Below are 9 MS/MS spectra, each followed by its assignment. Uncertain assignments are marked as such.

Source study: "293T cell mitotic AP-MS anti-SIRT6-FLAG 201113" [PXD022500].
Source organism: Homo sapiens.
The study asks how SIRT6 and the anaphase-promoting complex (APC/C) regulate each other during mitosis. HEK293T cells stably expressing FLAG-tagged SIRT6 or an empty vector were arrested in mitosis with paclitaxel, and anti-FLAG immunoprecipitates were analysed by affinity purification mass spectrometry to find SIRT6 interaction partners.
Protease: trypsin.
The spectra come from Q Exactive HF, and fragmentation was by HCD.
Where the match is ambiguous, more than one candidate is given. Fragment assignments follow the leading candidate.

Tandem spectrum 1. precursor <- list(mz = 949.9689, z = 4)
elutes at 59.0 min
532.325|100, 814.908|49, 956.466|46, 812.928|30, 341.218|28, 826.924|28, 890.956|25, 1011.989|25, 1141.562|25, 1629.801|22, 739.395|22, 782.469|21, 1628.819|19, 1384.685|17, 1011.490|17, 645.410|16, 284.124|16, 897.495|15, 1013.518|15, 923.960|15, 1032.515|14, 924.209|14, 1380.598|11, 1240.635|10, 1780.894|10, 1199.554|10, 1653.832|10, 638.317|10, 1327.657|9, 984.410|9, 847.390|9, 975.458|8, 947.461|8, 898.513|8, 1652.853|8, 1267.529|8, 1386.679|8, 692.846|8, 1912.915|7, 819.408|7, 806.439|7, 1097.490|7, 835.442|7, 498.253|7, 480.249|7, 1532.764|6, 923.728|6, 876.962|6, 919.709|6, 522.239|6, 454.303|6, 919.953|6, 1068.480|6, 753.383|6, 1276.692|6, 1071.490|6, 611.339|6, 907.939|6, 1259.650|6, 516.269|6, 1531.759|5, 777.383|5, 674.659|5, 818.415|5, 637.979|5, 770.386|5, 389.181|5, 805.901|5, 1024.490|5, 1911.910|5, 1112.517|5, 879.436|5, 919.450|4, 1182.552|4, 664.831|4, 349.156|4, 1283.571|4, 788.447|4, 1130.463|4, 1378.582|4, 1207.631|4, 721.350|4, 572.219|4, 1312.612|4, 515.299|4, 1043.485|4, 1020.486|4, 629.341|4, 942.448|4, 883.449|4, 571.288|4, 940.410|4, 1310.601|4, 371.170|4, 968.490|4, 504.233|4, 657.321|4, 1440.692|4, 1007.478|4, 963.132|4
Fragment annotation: {"532.33": "y4", "645.41": "y5 +I", "782.47": "y6 +H", "897.50": "y7 +D", "1141.56": "y9 +ED", "571.29": "y9^2+", "1240.64": "y10 +V", "1327.66": "y11 +S", "1384.69": "y12 +G", "692.85": "y12^2+", "1531.76": "y13 +F", "1628.82": "y14 +P", "814.91": "y14^2+", "907.94": "y16^2+ +GE", "1911.91": "y17 +P", "956.47": "y17^2+", "637.98": "y17^3+", "1043.49": "y26^3+", "341.22": "b3 +LNL", "454.30": "b4 +L", "805.90": "b13^2+", "879.44": "b14^2+ +F", "515.30": "y4-NH3", "498.25": "y8-NH3^2+", "947.46": "y17-H2O^2+", "1310.60": "y22-NH3^2+", "788.45": "b7-H2O", "1011.49": "b17-H2O^2+", "1011.99": "b17-NH3^2+", "284.12": "internal PGE", "389.18": "internal PFGS", "638.32": "y17^3+ iso1", "1532.76": "y13 iso1", "1912.92": "y17 iso1"}
Likeliest peptide: LNLLQSHPQEVM[Carbamidomethyl]YFQPGEPFGSVEDDHIPFLR
Confidence in the match: 0.40
Competing matches: LNLLQSHPQE[Carbamidomethyl]VMYFQPGEPFGSVEDDHIPFLR, probability 0.25; other, probability 0.35
Positional isomers that this scan does not fully resolve.

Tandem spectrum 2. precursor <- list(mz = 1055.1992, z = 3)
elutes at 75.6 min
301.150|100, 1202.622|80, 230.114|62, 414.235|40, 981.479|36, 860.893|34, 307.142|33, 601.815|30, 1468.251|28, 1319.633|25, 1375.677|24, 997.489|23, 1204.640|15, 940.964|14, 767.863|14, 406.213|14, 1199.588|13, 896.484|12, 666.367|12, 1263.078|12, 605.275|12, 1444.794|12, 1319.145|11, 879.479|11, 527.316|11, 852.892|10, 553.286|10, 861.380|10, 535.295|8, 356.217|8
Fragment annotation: {"307.14": "y2 +C[Carbamidomethyl]K", "406.21": "y3 +V", "553.29": "y4 +F", "666.37": "y5 +L", "879.48": "y7 +NV", "1202.62": "y10 +PPE", "601.82": "y10^2+", "1319.15": "y23^2+", "1375.68": "y24^2+ +L", "230.11": "b2 +TQ", "301.15": "b3 +A", "414.24": "b4 +I", "527.32": "b5 +L", "981.48": "b18^2+"}
Likeliest peptide: TQAILLEMVGDLPDADIKPPENVLFVC[Carbamidomethyl]K plus a calcium ion in place of two protons (+37.947 Da), site not determined
Confidence in the match: 0.40
Competing matches: other, probability 0.60

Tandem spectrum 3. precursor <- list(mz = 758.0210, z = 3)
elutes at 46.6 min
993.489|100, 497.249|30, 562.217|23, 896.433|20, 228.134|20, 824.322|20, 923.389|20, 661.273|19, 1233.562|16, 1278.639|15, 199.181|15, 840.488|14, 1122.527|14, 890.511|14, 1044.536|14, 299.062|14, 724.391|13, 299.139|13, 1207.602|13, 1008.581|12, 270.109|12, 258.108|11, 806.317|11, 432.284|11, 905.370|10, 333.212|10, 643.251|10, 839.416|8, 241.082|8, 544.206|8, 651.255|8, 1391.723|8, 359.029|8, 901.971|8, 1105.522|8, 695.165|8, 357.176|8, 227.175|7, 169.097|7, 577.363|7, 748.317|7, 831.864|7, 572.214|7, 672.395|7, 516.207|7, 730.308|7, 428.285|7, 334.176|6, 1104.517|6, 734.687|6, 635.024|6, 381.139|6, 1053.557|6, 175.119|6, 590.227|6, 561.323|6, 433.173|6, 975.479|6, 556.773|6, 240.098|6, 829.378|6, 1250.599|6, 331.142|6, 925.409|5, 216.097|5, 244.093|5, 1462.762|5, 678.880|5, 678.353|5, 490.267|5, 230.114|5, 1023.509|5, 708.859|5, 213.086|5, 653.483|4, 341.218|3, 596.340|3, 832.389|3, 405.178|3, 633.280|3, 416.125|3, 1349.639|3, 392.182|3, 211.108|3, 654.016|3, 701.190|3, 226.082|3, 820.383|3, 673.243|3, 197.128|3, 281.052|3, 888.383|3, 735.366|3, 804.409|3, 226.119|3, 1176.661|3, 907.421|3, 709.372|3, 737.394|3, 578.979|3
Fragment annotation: no assignments
Likeliest peptide: unidentified

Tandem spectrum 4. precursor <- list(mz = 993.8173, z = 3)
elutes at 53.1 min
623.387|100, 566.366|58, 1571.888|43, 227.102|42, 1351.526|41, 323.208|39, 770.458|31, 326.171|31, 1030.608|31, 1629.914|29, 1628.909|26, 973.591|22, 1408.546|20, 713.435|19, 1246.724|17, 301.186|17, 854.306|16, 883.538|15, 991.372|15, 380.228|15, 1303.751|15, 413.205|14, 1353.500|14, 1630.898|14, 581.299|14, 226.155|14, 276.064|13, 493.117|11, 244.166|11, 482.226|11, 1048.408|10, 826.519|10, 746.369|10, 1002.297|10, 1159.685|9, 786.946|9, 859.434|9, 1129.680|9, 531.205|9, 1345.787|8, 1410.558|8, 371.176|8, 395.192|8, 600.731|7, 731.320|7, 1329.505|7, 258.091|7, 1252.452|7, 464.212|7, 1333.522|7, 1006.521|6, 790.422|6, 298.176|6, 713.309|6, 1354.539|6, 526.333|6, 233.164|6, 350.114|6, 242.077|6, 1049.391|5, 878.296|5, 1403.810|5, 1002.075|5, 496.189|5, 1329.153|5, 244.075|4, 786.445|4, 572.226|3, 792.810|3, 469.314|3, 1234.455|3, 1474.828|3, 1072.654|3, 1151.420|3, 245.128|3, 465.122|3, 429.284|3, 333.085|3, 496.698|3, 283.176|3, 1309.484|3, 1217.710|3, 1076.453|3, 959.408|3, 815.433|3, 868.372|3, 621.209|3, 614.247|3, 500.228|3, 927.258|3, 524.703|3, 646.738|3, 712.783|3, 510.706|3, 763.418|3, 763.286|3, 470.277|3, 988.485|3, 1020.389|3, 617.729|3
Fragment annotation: no assignments
Likeliest peptide: no confident match

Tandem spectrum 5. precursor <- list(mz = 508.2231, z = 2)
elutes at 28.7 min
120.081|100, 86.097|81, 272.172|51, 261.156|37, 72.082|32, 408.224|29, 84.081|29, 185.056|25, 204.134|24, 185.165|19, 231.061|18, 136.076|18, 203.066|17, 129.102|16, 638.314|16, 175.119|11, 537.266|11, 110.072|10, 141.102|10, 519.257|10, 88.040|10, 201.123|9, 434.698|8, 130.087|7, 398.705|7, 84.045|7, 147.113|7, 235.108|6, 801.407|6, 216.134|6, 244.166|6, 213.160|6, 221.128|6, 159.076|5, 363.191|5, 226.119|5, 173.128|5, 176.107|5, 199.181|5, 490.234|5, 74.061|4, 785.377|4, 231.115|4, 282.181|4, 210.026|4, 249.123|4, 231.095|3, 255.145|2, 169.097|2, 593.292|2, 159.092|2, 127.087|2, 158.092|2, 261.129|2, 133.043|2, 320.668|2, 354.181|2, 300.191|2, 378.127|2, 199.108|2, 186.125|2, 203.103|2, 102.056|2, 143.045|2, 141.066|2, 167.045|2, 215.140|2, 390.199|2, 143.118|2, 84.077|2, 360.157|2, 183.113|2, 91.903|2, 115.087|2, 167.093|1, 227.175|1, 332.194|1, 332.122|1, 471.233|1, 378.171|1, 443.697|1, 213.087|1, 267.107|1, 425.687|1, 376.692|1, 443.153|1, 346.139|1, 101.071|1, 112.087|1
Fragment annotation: no assignments
Likeliest peptide: unidentified

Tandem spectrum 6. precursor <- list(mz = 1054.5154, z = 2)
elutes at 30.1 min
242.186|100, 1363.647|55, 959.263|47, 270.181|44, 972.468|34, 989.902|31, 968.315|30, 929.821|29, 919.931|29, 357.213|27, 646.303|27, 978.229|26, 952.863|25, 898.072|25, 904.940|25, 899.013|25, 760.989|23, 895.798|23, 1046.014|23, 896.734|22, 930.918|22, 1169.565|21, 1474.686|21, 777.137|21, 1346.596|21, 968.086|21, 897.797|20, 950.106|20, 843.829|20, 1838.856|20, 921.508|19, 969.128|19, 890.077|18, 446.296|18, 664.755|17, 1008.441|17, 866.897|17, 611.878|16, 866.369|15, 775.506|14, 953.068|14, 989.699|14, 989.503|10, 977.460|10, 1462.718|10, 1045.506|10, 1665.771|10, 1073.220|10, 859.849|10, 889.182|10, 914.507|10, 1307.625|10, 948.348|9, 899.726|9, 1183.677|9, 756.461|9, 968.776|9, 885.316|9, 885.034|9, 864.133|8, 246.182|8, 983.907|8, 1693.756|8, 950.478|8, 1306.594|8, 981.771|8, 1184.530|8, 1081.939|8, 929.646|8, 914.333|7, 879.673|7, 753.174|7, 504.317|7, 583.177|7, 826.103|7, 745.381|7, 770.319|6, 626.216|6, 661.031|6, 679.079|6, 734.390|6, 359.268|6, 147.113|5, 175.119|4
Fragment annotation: {"147.11": "y1 +K", "246.18": "y2 +V", "359.27": "y3 +L", "446.30": "y4 +S", "1169.57": "y10", "1363.65": "y12 +GH", "1462.72": "y13 +V", "1838.86": "y17", "919.93": "y17^2+", "270.18": "b2 +[Carbamidomethyl]-IV", "357.21": "b3 +S", "646.30": "b6 +SSD", "745.38": "b7 +V", "1346.60": "b12", "866.37": "b16-H2O^2+", "972.47": "b18-H2O^2+", "242.19": "a2", "1045.51": "precursor-H2O^2+", "1046.01": "precursor-NH3^2+"}
Likeliest peptide: [Carbamidomethyl]-IVSSSDVGHDEYSTQSLVK
Confidence in the match: 0.70
Competing matches: other, probability 0.30

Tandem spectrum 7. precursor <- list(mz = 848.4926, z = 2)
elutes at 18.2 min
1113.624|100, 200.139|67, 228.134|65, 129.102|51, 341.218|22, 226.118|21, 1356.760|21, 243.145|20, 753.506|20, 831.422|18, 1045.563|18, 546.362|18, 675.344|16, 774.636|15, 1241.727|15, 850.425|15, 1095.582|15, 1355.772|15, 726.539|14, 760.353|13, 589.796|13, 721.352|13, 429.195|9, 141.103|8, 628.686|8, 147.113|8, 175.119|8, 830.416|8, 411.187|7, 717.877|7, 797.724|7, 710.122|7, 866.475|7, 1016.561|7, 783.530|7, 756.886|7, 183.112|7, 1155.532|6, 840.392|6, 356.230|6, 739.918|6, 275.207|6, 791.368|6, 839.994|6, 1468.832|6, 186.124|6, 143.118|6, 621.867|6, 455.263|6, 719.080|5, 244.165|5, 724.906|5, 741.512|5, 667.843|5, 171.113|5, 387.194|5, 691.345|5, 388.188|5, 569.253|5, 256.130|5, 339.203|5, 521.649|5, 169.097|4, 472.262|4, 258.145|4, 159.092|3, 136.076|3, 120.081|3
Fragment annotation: {"147.11": "y1 +K", "546.36": "y4 +K[Carbamidomethyl]LT", "1016.56": "y8", "1113.62": "y9 +P", "1241.73": "y10 +K", "1355.77": "y11 +N", "1468.83": "y12 +L", "228.13": "b2 +NI", "341.22": "b3 +L", "455.26": "b4 +N", "724.91": "b12^2+", "129.10": "y1-H2O", "200.14": "a2", "839.99": "precursor-NH3^2+", "356.23": "internal LNK"}
Likeliest peptide: NILNKPEVNQK[Carbamidomethyl]LTK
Confidence in the match: 0.65
Competing matches: NILNKPE[Carbamidomethyl]VNQKLTK, probability 0.10; other, probability 0.25
Positional isomers that this scan does not fully resolve.

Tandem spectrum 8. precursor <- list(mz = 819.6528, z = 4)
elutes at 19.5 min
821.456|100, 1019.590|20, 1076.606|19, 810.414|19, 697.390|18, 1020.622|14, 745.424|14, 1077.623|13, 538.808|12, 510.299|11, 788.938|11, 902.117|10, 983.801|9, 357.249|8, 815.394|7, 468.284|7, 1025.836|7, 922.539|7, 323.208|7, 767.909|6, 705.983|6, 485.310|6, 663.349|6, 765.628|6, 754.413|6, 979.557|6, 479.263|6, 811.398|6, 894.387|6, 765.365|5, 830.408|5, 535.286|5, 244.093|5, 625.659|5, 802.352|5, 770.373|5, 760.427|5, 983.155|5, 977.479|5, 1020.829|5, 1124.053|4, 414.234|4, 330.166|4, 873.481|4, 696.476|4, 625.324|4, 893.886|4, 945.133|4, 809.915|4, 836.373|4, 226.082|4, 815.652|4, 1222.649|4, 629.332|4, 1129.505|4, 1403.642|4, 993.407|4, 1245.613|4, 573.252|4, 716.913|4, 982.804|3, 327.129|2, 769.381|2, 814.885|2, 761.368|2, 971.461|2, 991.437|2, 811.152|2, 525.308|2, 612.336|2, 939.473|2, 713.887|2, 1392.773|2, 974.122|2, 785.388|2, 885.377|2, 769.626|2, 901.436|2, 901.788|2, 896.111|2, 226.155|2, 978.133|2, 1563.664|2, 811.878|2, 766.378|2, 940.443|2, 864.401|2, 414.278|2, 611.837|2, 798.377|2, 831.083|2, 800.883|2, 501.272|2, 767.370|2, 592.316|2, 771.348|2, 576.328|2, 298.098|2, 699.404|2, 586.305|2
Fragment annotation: {"357.25": "y3 +PLK", "485.31": "y4 +Q", "697.39": "y6 +PD", "922.54": "y8 +PK", "1019.59": "y9 +P", "510.30": "y9^2+", "1392.77": "y12 +TSK[Carbamidomethyl]", "745.42": "y13^2+ +P", "788.94": "y14^2+ +S", "625.32": "y16^3+ +C[Carbamidomethyl]H", "1124.05": "y19^2+ +EED", "830.41": "y21^3+ +NK", "901.79": "y23^3+ +TL", "982.80": "y25^3+ +NE", "1025.84": "y26^3+ +E", "769.63": "y26^4+", "330.17": "b3 +SLE", "573.25": "b5 +NE", "901.44": "b8 +TLN", "893.89": "b15^2+", "468.28": "y4-NH3", "769.38": "b7-H2O", "885.38": "b15-NH3^2+", "815.39": "precursor-NH3^4+", "323.21": "internal PPK", "535.29": "internal PPKPD", "663.35": "internal PPKPDQ", "625.66": "y16^3+ iso1", "815.65": "precursor-NH3^4+ iso1", "894.39": "b15^2+ iso1"}
Likeliest peptide: SLENETLNKEEDC[Carbamidomethyl]HSPTSK[Carbamidomethyl]PPKPDQPLK
Confidence in the match: 0.35
Competing matches: SLENETLNKEEDC[Carbamidomethyl]HSPTSKPPK[Carbamidomethyl]PDQPLK, probability 0.25; other, probability 0.40
Positional isomers that this scan does not fully resolve.

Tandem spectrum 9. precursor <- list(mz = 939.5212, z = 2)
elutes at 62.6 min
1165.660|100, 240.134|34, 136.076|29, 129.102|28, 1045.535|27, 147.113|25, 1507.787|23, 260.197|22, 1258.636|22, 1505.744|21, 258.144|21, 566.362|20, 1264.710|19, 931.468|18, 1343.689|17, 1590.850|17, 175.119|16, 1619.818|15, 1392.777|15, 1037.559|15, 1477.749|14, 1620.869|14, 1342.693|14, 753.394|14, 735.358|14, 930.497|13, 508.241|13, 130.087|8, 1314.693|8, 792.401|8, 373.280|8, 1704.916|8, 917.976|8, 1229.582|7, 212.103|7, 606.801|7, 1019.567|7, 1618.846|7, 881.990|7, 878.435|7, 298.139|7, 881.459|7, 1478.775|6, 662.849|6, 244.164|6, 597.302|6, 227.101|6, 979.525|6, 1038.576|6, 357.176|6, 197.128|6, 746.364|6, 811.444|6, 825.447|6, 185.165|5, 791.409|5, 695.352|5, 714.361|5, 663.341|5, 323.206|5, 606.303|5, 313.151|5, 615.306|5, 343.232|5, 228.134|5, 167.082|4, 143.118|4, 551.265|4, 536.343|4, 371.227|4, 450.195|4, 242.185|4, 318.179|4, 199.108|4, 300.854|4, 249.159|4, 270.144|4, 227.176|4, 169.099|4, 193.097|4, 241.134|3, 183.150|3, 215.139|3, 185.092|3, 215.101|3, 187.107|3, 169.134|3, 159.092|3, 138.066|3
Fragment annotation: {"147.11": "y1 +K", "260.20": "y2 +I", "373.28": "y3 +L", "536.34": "y4 +Y", "1507.79": "y13", "1620.87": "y14 +L", "258.14": "b3 +GTV", "371.23": "b4 +L", "508.24": "b5 +D[Cation:Na]", "735.36": "b7 +QV", "931.47": "b9 +PV", "1045.54": "b10 +N", "1342.69": "b13 +PSL", "1505.74": "b14 +Y", "1618.85": "b15 +L", "129.10": "y1-H2O", "130.09": "y1-NH3", "242.19": "y2-H2O", "240.13": "b3-H2O", "343.23": "a4", "1314.69": "a13", "1590.85": "a15", "930.50": "precursor-H2O^2+", "136.08": "immonium Y", "1343.69": "b13 iso1"}
Likeliest peptide: GTVLDQVPVNPSLYLIK with a sodium ion in place of a proton (+21.982 Da); the site is not settled
Confidence in the match: 0.90
Competing matches: n/a